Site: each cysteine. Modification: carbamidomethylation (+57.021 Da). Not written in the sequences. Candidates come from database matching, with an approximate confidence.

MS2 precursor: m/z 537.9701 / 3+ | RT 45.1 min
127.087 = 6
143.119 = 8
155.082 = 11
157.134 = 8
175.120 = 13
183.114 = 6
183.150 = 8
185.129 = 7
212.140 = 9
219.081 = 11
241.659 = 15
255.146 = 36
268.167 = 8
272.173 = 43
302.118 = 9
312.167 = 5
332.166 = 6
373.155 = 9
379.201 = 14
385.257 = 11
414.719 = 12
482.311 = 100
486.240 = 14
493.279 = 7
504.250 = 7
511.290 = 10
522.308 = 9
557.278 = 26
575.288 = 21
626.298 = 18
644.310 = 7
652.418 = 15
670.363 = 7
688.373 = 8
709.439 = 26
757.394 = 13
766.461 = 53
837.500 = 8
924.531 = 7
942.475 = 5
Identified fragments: y1 175.120, y2 272.173, y3 385.257, y4 482.311, y4 2+ 241.659, y6 652.418, y7 709.439, y8 766.461, y9 837.500, y10 924.531, b2 185.129, b3 332.166, b5 504.250, b6 575.288, b7 688.373, y2-NH3 255.146, y5-NH3 522.308, b3-CH4SO 268.167, b5-H2O 486.240, b6-CH4SO 511.290, b6-H2O 557.278, b7-H2O 670.363, b8-H2O 757.394, b11-H2O 942.475, a2 157.134, GP-CO internal 127.087, GP internal 155.082, AM(ox) internal 219.081
Putative peptide: LAM(ox)ATALSAGGLGPLPR, probability 0.99
Calculated mass: 1610.8814 Da | Mass error: +4.4 ppm | Intensity explained: 82% | Cleavages seen: 13 of 16 | Protein's organism: Homo sapiens | Observed mass: 1610.888 Da

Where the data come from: Sample organism: Homo sapiens. Enzyme: trypsin. Spectra were acquired by HCD fragmentation.